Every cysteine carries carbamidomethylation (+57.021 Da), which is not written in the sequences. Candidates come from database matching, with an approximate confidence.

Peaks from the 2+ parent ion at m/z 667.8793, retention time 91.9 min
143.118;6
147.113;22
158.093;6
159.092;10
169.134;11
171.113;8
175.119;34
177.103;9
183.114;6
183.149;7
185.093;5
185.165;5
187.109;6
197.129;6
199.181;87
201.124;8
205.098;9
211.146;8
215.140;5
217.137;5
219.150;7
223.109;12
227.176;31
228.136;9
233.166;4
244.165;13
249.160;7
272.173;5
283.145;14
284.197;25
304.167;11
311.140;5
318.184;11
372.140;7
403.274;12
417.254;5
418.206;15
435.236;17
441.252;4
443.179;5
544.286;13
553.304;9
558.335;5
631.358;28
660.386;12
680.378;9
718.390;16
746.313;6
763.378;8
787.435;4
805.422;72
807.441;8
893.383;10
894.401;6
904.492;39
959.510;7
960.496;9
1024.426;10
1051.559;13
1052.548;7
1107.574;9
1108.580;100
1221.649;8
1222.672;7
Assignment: IIGFVSSPVPYR
Confidence: very strong, 99%
Lower-ranked matches: nothing close
Chemical formula: C64H99N15O16
Cleavages seen: 8 of 11
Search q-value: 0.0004
Ion assignments: 143.118 (internal IG-CO), 158.093 (y1-NH3), 169.134 (internal PV-CO), 171.113 (internal IG), 175.119 (y1), 177.103 (internal GF-CO), 185.093 (internal SP), 187.109 (internal VS), 197.129 (internal PV), 199.181 (a2), 205.098 (internal GF), 227.176 (b2), 284.197 (b3), 304.167 (internal GFV), 318.184 (internal IGF), 417.254 (internal IGFV), 418.206 (y3-NH3), 435.236 (y3), 631.358 (y5), 718.390 (y6), 805.422 (y7), 904.492 (y8), 1051.559 (y9), 1108.580 (y10)

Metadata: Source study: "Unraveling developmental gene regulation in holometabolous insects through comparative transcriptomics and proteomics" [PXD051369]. The material is from Bombyx mori. The sample: material: whole animal; time: pupa, day 3 post-pupation; stage: pupa. Protease: trypsin. Which instrument and fragmentation? Orbitrap Exploris 480 and HCD.